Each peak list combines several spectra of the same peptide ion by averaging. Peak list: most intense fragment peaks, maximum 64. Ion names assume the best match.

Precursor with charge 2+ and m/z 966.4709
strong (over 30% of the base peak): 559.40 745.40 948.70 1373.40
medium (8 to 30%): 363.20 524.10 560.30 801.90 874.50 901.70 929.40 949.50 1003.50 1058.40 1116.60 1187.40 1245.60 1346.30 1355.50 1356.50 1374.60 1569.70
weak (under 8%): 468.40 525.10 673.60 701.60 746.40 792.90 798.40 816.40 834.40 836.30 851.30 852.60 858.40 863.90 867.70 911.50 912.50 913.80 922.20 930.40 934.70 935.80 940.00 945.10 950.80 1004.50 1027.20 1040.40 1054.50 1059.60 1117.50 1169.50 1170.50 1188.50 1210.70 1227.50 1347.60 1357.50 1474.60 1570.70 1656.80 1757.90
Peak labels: 363.20 (y(3) +STR), 559.40 (y(5) +PV), 745.40 (y(6) +W), 874.50 (y(7) +E), 1003.50 (y(8) +E), 1116.60 (y(9) +I), 1245.60 (y(10) +E), 1474.60 (y(12) +QT), 801.90 (y(13)(2+) +Q), 858.40 (y(14)(2+) +I), 816.40 (b(7)), 929.40 (b(8) +I), 1058.40 (b(9) +E), 1187.40 (b(10) +E), 1569.70 (b(13) +WPV), 1656.80 (b(14) +S), 1757.90 (b(15) +T), 1227.50 (y(10)-18), 792.90 (y(13)-18(2+)), 798.40 (b(7)-18), 911.50 (b(8)-18), 912.50 (b(8)-17), 1040.40 (b(9)-18), 1169.50 (b(10)-18), 1355.50 (b(11)-18), 560.30 (y(5) M+1), 746.40 (y(6) M+1), 930.40 (b(8) M+1), 1004.50 (y(8) M+1), 1059.60 (b(9) M+1), 1117.50 (y(9) M+1), 1188.50 (b(10) M+1), 1356.50 (b(11)-18 M+1), 1570.70 (b(13) M+1)
Best hit: DTIQQTEIEEWPVSTR
Match probability: 0.99
Molecular formula: C83H130N22O31 | Calculated monoisotopic mass: 1930.9272 Da | Share of listed intensity explained: 63% | Bond coverage: 12 of 15

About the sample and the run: The material is from Schizosaccharomyces pombe. Acquired with CID fragmentation. Fragment m/z values are accurate only to about 0.5.